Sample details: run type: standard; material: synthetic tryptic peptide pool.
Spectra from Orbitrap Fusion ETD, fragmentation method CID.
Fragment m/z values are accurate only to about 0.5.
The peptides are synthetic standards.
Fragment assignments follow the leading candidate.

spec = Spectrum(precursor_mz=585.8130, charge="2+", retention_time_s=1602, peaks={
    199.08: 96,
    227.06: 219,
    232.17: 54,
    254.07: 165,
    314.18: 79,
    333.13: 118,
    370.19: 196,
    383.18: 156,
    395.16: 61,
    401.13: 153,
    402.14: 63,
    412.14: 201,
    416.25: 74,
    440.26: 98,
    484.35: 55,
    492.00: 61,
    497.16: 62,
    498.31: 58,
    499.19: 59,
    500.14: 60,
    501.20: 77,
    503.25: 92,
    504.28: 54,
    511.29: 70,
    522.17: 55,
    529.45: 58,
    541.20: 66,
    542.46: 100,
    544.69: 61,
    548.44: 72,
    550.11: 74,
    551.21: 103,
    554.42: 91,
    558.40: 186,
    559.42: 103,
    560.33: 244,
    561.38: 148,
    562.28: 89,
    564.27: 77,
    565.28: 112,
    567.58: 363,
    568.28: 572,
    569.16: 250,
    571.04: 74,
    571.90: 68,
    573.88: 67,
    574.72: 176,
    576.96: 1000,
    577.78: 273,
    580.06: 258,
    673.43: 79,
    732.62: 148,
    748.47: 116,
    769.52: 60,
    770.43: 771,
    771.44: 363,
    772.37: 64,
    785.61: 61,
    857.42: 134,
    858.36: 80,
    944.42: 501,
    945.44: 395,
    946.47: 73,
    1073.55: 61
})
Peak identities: 232.17 (y2 +GR), 416.25 (y4 +AI), 503.25 (y5 +S), 560.33 (y6 +G), 673.43 (y7 +I), 770.43 (y8 +P), 857.42 (y9 +S), 944.42 (y10 +S), 1073.55 (y11 +E), 227.06 (b2 +PE), 314.18 (b3 +S), 401.13 (b4 +S), 383.18 (b4-H2O), 199.08 (a2), 576.96 (prec-H2O^2), 771.44 (y8+i), 858.36 (y9+i)
Best hit: PESSPIGSAIGR - high, 90%
PTMs: none
Monoisotopic mass: 1169.6041 Da
Mass error: +6.3 ppm
Share of listed intensity explained: 41%
Order taken from the database: A9-I10, G11-R12